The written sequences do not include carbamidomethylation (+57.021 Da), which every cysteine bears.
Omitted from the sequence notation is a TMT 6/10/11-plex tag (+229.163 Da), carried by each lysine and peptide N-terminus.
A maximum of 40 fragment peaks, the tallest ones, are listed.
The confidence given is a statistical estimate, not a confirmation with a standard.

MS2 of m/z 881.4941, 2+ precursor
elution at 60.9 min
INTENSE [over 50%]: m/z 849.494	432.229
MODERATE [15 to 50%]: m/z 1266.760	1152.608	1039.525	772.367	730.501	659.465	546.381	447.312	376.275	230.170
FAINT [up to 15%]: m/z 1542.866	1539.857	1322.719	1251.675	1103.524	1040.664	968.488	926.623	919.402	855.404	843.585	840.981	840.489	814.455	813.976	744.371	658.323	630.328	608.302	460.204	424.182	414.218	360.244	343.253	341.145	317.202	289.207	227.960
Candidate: SDPENM[Oxidation]LAIVAK
Match probability: 99%
Chemical formula: C71[13C]8H134N16[15N]2O24S | Theoretical neutral mass: 1760.9748 Da | Error: -0.7 ppm | Bond coverage: 10 of 11 | Source protein: Myosin heavy chain 95F (jar, Q01989) | Location: 767-778 | Species: Drosophila melanogaster | Stretches of unproven order: P3-E4
Identified fragments: 230.17 is intact tag | 289.21 is a1 | 317.20 is b1 | 341.15 is int(PEN) | 376.28 is y1 | 414.22 is b2-18 | 432.23 is b2 | 447.31 is y2 | 546.38 is y3 | 630.33 is a4 | 658.32 is b4 | 659.47 is y4 | 730.50 is y5 | 744.37 is a5 | 772.37 is b5 | 843.59 is y6 | 849.49 is parent-64^2 | 855.40 is b6-64 | 919.40 is b6 | 926.62 is y7-64 | 968.49 is b7-64 | 1039.53 is b8-64 | 1040.66 is y8-64 | 1103.52 is b8 | 1152.61 is b9-64 | 1251.68 is b10-64 | 1266.76 is y10-64 | 1322.72 is b11-64

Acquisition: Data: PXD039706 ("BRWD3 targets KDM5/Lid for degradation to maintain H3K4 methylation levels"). Species sampled: Drosophila melanogaster. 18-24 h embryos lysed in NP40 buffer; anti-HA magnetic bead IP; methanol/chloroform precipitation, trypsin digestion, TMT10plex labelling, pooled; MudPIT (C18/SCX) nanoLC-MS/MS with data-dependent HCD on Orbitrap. Recorded for this sample: material: embryos; time: 18-24 h after egg laying; extract: anti-HA immunoprecipitation; mixed conditions: BRWD3-HA IP and Oregon-R control IP, 3 replicates each. The protease used was trypsin. Instrument used: Orbitrap Fusion. Fragmentation used: HCD.